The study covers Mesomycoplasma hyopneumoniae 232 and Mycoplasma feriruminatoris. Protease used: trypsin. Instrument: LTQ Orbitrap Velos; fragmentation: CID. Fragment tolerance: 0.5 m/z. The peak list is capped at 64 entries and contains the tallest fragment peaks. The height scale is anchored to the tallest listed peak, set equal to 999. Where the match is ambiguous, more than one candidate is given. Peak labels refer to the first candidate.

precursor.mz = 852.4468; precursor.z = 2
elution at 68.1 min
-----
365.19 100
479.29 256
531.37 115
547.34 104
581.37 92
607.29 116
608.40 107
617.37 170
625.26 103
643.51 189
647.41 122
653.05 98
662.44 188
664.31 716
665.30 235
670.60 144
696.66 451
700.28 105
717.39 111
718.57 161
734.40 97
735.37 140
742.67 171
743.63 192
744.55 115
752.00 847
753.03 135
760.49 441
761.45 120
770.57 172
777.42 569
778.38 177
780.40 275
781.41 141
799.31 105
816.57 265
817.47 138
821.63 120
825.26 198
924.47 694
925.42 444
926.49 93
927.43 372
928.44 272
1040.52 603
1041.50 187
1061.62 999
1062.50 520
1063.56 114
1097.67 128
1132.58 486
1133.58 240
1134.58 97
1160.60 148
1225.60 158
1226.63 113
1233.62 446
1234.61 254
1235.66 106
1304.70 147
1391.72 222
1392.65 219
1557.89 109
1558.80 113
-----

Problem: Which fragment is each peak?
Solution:
365.19 y3
479.29 y4
531.37 y9^2
607.29 y5
617.37 y11^2
625.26 b7-H2O
653.05 y12^2
664.31 y6
665.30 y6+i
696.66 y13^2
760.49 y14^2
777.42 y7
778.38 y7+i
780.40 b8
781.41 b8+i
924.47 y8
925.42 y8+i
927.43 b9
928.44 b9+i
1040.52 b10
1041.50 b10+i
1061.62 y9
1062.50 y9+i
1097.67 b11
1132.58 y10
1133.58 y10+i
1225.60 b12
1226.63 b12+i
1233.62 y11
1234.61 y11+i
1304.70 y12
1391.72 y13
1392.65 y13+i
1557.89 b15
1558.80 b15+i

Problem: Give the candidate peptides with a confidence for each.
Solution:
  ALQSATAHFLGQNFAK [firm, 99%]

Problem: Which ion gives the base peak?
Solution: m/z 1061.62 is due to y9, that is, the last 9 residues (HFLGQNFAK), charge 1+.

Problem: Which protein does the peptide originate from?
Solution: Proline--tRNA ligase (proS, Q600Q7, Mesomycoplasma hyopneumoniae), residues 223 to 238.